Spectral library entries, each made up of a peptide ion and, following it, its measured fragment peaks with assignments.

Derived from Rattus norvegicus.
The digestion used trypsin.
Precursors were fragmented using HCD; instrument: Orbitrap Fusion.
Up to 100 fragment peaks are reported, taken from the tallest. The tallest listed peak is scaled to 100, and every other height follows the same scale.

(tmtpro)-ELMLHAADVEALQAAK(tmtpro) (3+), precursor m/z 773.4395
593.316 : 100 = b8^2
791.465 : 59 = b4
464.766 : 54 = b5^2
451.320 : 42 = y1
522.357 : 42 = y2
593.394 : 40 = y3
678.381 : 37 = b3
500.284 : 37 = b6^2
707.873 : 32 = b10^2 M+1
707.371 : 29 = b10^2
742.890 : 22 = b11^2
535.803 : 22 = b7^2
721.452 : 18 = y4
642.850 : 17 = b9^2
547.341 : 15 = b2
628.853 : 13
305.214 : 11 = whole tag
450.768 : 11
230.170 : 11
434.257 : 10 = b1
704.426 : 9 = y4-NH3
834.536 : 9 = y5
395.167 : 8 = internal-HAAD
173.501 : 8
120.081 : 7
928.524 : 6 = b5
209.103 : 6 = internal-HA
388.288 : 5
905.573 : 5 = y6
1034.617 : 5 = y7
571.839 : 5
817.941 : 4
763.470 : 4 = a4
233.180 : 4
703.442 : 4 = y4-H2O
817.440 : 3
486.287 : 3
258.108 : 3 = internal-AAD
232.177 : 3
415.182 : 3 = internal-ADVE
999.564 : 3 = b6
242.150 : 3 = internal-LQ
650.387 : 3 = a3
173.497 : 3
486.219 : 3
187.108 : 3
352.225 : 3
698.366 : 2 = b10-H2O^2
734.385 : 2
584.311 : 2 = b8-H2O^2
1186.628 : 2 = b8 M+1
508.251 : 2
313.187 : 2 = internal-ALQ
799.934 : 2
261.682 : 2 = y2^2
1185.624 : 2 = b8
693.875 : 2
695.406 : 2
693.374 : 2
329.182 : 2
645.374 : 2
1030.507 : 2
300.155 : 2 = internal-VEA
262.130 : 2
181.108 : 2 = internal-HA-CO
464.264 : 2
900.528 : 2 = a5
323.225 : 2
344.145 : 2 = internal-DVE
159.076 : 2
790.463 : 2
623.278 : 2
466.240 : 2
357.177 : 2 = internal-AADV
592.814 : 1
519.346 : 1 = a2
251.150 : 1 = internal-LH
229.118 : 1 = internal-VE
694.315 : 1
1133.682 : 1 = y8
592.392 : 1
521.357 : 1
322.187 : 1 = internal-LHA
888.548 : 1 = y6-NH3
728.894 : 1
1390.783 : 1 = y11
223.156 : 1 = internal-LH-CO
157.134 : 1
280.141 : 1 = internal-HAA
575.384 : 1 = y3-H2O
1065.553 : 1
863.961 : 1
396.237 : 1
136.076 : 1
175.119 : 1
418.298 : 1
548.371 : 1
442.771 : 1
494.235 : 1
491.279 : 1 = b6-H2O^2
Certainty: 0.99

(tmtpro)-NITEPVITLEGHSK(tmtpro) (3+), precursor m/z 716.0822
762.432 : 100 = b4
538.352 : 60 = y2
958.553 : 35 = b6
451.320 : 31 = y1
732.433 : 27 = y4
372.714 : 23
532.342 : 22 = b2
419.258 : 21 = b1
308.193 : 21
633.389 : 21 = b3
169.134 : 20 = internal-PV-CO
197.129 : 19 = internal-PV
338.209 : 16 = y3^2
675.411 : 15 = y3
861.475 : 13 = y5
230.170 : 11
430.246 : 11
305.215 : 11 = whole tag
393.250 : 11
1075.607 : 10 = y7
734.437 : 9 = a4
215.139 : 9 = internal-IT
366.720 : 9 = y4^2
195.088 : 9 = internal-GH
974.559 : 9 = y6
859.484 : 8 = b5
744.421 : 8 = b4-H2O
930.558 : 8 = a6
615.379 : 7 = b3-H2O
187.144 : 7 = internal-IT-CO
329.204 : 7 = y3-H2O^2
310.213 : 7 = internal-PVI
1071.636 : 6 = b7
431.241 : 6 = y5^2
504.347 : 6 = a2
167.093 : 6 = internal-GH-CO
479.780 : 6
173.501 : 6
843.464 : 5 = y5-H2O
586.846 : 5
1384.812 : 5 = y10
422.236 : 5 = y5-H2O^2
349.201 : 5
761.430 : 5
388.288 : 5
1188.693 : 4 = y8
1154.674 : 4 = b8-H2O
357.715 : 4 = y4-H2O^2
1172.685 : 4 = b8
538.307 : 4 = y7^2
536.322 : 4
978.487 : 4
996.562 : 4
381.720 : 4
233.180 : 4
225.098 : 4 = internal-HS
566.791 : 4
577.841 : 3
411.260 : 3 = internal-PVIT
622.307 : 3
487.783 : 3 = y6^2
594.849 : 3 = y8^2
324.130 : 3 = internal-EGH
957.551 : 3
993.554 : 3
995.558 : 3
718.406 : 3
564.405 : 3
323.225 : 2
317.198 : 2
1471.834 : 2 = b11
984.546 : 2
537.349 : 2
714.422 : 2 = y4-H2O
243.134 : 2 = internal-LE
558.278 : 2
589.364 : 2
657.401 : 2 = y3-H2O
529.302 : 2 = y7-H2O^2
450.317 : 2
1414.812 : 2 = b10
710.412 : 2 = precursor-NH3^3
510.267 : 2
692.909 : 2 = y10^2
232.177 : 2
282.120 : 2 = internal-GHS
520.342 : 2 = y2-H2O
175.119 : 2
940.543 : 2 = b6-H2O
618.378 : 2
213.087 : 2
522.293 : 2
790.951 : 2
544.280 : 2
993.055 : 2
731.430 : 2
337.708 : 2
538.261 : 2
278.125 : 2
465.783 : 2
Certainty: 0.99

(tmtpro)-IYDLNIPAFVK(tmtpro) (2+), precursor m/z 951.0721
865.547 : 100 = y5
923.516 : 95 = b5
418.299 : 67 = b1
451.320 : 66 = y1
696.389 : 65 = b3
1036.599 : 39 = b6
305.214 : 35 = whole tag
390.304 : 34 = a1
230.170 : 27
550.388 : 24 = y2
697.457 : 23 = y3
809.473 : 22 = b4
581.362 : 15 = b2
316.166 : 14 = internal-PAF
895.521 : 13 = a5
1008.605 : 12 = a6
978.630 : 10 = y6
233.180 : 8
388.288 : 7
768.494 : 7 = y4
169.097 : 6 = internal-PA
173.499 : 6
232.177 : 5
415.234 : 5 = internal-PAFV
228.134 : 5 = internal-LN
387.239 : 5
710.427 : 5
506.224 : 5 = internal-YDLN
636.384 : 4
1747.022 : 4
553.367 : 4 = a2
1092.673 : 4 = y7
304.230 : 4
708.422 : 4
1205.758 : 4 = y8
619.308 : 4
1204.689 : 3 = b8
781.477 : 3 = a4
1746.019 : 3
450.317 : 3
141.102 : 3 = internal-PA-CO
343.161 : 3 = internal-DLN
120.081 : 3 = immonium F
864.544 : 3
922.518 : 3
878.494 : 3
561.339 : 3
417.295 : 3
705.410 : 3
392.182 : 2 = internal-YDL
279.098 : 2 = internal-YD
992.610 : 2
1744.011 : 2
1351.758 : 2 = b9
847.535 : 2
1483.847 : 2 = y10
248.194 : 2
707.420 : 2
552.367 : 2
1450.826 : 2 = b10
173.150 : 2
704.410 : 2
907.521 : 2
598.388 : 2
695.370 : 2
1743.006 : 2
591.314 : 2
456.245 : 2 = internal-DLNI
1133.651 : 2 = b7
179.170 : 2
297.201 : 2
452.283 : 2
136.076 : 1 = immonium Y
574.286 : 1
434.293 : 1 = y1-NH3
341.218 : 1 = internal-LNI
175.119 : 1
905.507 : 1 = b5-H2O
200.139 : 1 = internal-LN-CO
1320.781 : 1 = y9
651.379 : 1
1741.006 : 1
323.225 : 1
321.225 : 1
599.831 : 1
288.170 : 1
624.403 : 1
1035.597 : 1
826.496 : 1
560.375 : 1
176.160 : 1
316.155 : 1
201.123 : 1
1048.580 : 1
304.211 : 1
988.616 : 1
290.184 : 1
942.070 : 1 = precursor-H2O^2
251.204 : 1
540.333 : 1
Certainty: 0.99

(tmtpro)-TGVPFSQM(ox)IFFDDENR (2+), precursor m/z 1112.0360
562.352 : 100 = b3
534.357 : 85 = a3
463.284 : 81 = b2
533.232 : 66 = y4
1080.540 : 56
418.205 : 45 = y3
289.162 : 37 = y2
1598.727 : 36
305.215 : 35 = whole tag
406.263 : 32 = b1
230.171 : 27
175.119 : 25 = y1
451.320 : 24
173.501 : 23
418.299 : 16
1597.727 : 16 = y13-CH4SO
272.136 : 13 = y2-NH3
233.181 : 13
362.236 : 11
343.173 : 10
942.395 : 10 = y7
648.258 : 9 = y5
232.177 : 8
445.273 : 8 = b2-H2O
1056.482 : 7 = y8 M+1
248.194 : 7
158.093 : 7 = y1-NH3
120.081 : 7 = immonium F
1052.510 : 7
332.161 : 7 = internal-PFS
390.304 : 7
1354.610 : 7
1055.478 : 6 = y8
931.509 : 6
543.257 : 6
516.205 : 6 = y4-NH3
1998.936 : 6
785.429 : 6
138.055 : 6
245.129 : 6 = internal-PF
378.267 : 6 = a1
1139.518 : 5 = y9-CH4SO M+1
548.373 : 5
217.134 : 5 = internal-PF-CO
795.327 : 5 = y6
806.473 : 5 = b5
460.219 : 5 = internal-PFSQ
419.258 : 5
1021.562 : 5 = b7
255.109 : 5
1104.603 : 5 = b8-CH4SO
401.178 : 5 = y3-NH3
388.288 : 5
1059.530 : 4
893.506 : 4 = b6
1267.578 : 4
1071.536 : 4
383.167 : 4
1138.516 : 4 = y9-CH4SO
1662.723 : 4 = y13 M+1
216.098 : 4 = internal-SQ
392.247 : 4
659.406 : 4 = b4
404.284 : 4
463.265 : 4
435.289 : 4 = a2
1080.045 : 4 = precursor-CH4SO^2
136.076 : 4
323.225 : 3
348.257 : 3
1353.608 : 3 = y11-CH4SO
778.477 : 3 = a5
816.516 : 3
544.341 : 3 = b3-H2O
349.188 : 3
703.263 : 3
1218.684 : 3
646.409 : 3
366.141 : 3
1661.728 : 3 = y13
434.257 : 3
946.485 : 3
1280.658 : 3
299.136 : 3
1105.025 : 3
1581.703 : 3
199.072 : 3
178.166 : 3
1754.818 : 3
778.297 : 3 = y6-NH3
244.093 : 3 = internal-EN
314.150 : 3 = internal-PFS-H2O
229.130 : 3
288.203 : 3
630.251 : 3 = y5-H2O
453.325 : 3
1742.857 : 3
1069.905 : 3
1438.652 : 3
943.939 : 3
Certainty: 0.99

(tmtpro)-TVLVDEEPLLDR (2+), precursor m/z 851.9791
613.367 : 100 = y5
175.119 : 92 = y1
871.452 : 73 = y7
406.262 : 43 = b1
1547.835 : 42
618.414 : 39 = b3
1542.818 : 38
505.331 : 31 = b2
1090.595 : 28 = b7
742.409 : 28 = y6
832.510 : 27 = b5
1546.832 : 26
173.499 : 24
305.214 : 24 = whole tag
1541.818 : 24
1545.827 : 22
1198.631 : 21 = y10
230.170 : 21
717.483 : 19 = b4
211.144 : 15 = internal-PL
1297.698 : 14 = y11
820.489 : 14
961.552 : 13 = b6
986.479 : 13 = y8
596.340 : 12 = y5-NH3
1085.546 : 12 = y9
158.092 : 10 = y1-NH3
378.267 : 9 = a1
439.255 : 9 = internal-PLLD
324.228 : 9 = internal-PLL
1528.820 : 9
451.320 : 9
842.974 : 8 = precursor-H2O^2
1398.747 : 8
386.204 : 8 = y3-NH3
1473.790 : 8
233.180 : 8
273.120 : 8 = y2-NH3
362.236 : 7
1527.806 : 7
403.230 : 7 = y3
183.149 : 7 = internal-PL-CO
724.399 : 6 = y6-H2O
477.336 : 6 = a2
290.146 : 6 = y2
388.252 : 6
1524.799 : 6
245.077 : 6 = internal-DE
1530.819 : 6
553.333 : 5
487.320 : 5 = b2-H2O
1137.573 : 5
550.388 : 5
374.119 : 5 = internal-DEE
1471.777 : 5
590.420 : 5 = a3
232.177 : 4
461.304 : 4
434.257 : 4
969.450 : 4 = y8-NH3
179.170 : 4
120.081 : 4
933.557 : 4 = a6
1526.816 : 4
215.103 : 4 = internal-VD
923.477 : 3
766.389 : 3
323.225 : 3
376.251 : 3
136.076 : 3
586.274 : 3
356.193 : 3
1072.585 : 3 = b7-H2O
1479.828 : 3
201.123 : 3
420.243 : 3
1371.721 : 3
356.110 : 3 = internal-DEE-H2O
796.411 : 3
362.272 : 2
173.503 : 2
867.456 : 2
697.342 : 2
173.149 : 2
481.280 : 2
457.266 : 2
1062.599 : 2 = a7
251.204 : 2
171.121 : 2
1455.766 : 2
887.395 : 2
157.108 : 2 = y1-H2O
404.283 : 2
186.153 : 2
1575.832 : 2
213.087 : 2
215.811 : 2
1054.096 : 2
359.245 : 2
418.176 : 2
Certainty: 0.99

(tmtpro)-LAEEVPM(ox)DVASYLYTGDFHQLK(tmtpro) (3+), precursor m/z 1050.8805
846.489 : 100 = b5
747.420 : 63 = b4
451.320 : 47 = y1
360.122 : 45 = internal-PM(ox)D
660.425 : 36
173.501 : 35
547.341 : 29
418.298 : 27 = b1
564.404 : 24 = y2
305.215 : 23 = whole tag
618.378 : 21 = b3
245.095 : 18 = internal-PM(ox)
692.462 : 17 = y3
459.191 : 16 = internal-VPM(ox)D
230.170 : 14
296.124 : 14
434.257 : 13
489.336 : 12 = b2
431.196 : 12
818.494 : 11 = a5
829.521 : 11 = y4
632.430 : 10
390.303 : 9 = a1
136.076 : 9 = immonium Y
415.264 : 9 = y4^2
675.437 : 8 = y3-NH3
1249.682 : 8 = y8
977.592 : 8 = y5 M+1
233.180 : 8
976.589 : 7 = y5
1148.637 : 7 = y7
232.177 : 7
395.192 : 7
533.324 : 6
266.125 : 6 = internal-HQ
719.426 : 6 = a4
599.249 : 5
530.229 : 5 = internal-PM(ox)DVA
488.799 : 5 = y5^2
367.198 : 5
420.241 : 5
1413.750 : 5 = y9 M+1
1205.608 : 5 = b8
548.373 : 5
546.812 : 5
397.745 : 4
452.282 : 4
1412.746 : 4 = y9
1395.724 : 4 = y9-NH3
575.326 : 4
285.135 : 4 = internal-FH
1141.603 : 4 = b8-CH4SO
388.288 : 4
181.097 : 4
645.427 : 4
828.481 : 4 = b5-H2O
466.229 : 4
277.155 : 4 = internal-YL
707.882 : 4
674.449 : 4 = y3-H2O
558.232 : 4
1464.746 : 4
625.847 : 3 = y8^2 M+1
1227.976 : 3
348.256 : 3
845.489 : 3
451.337 : 3
698.315 : 3
625.345 : 3 = y8^2
1466.756 : 3
713.161 : 3
1947.530 : 3
473.853 : 3
159.092 : 3
566.307 : 3 = y7-NH3^2
788.150 : 3
1075.521 : 3
212.103 : 3
773.453 : 3
538.582 : 3
770.773 : 3
772.451 : 3
1039.519 : 3
693.431 : 3
483.221 : 3
201.087 : 3 = internal-AE
806.505 : 3
707.379 : 3
404.284 : 3
651.329 : 3
528.558 : 3
138.680 : 3
546.357 : 3
288.203 : 3
935.931 : 3
658.350 : 3
363.168 : 3
153.102 : 3
330.130 : 3 = internal-AEE
148.527 : 2
Certainty: 0.99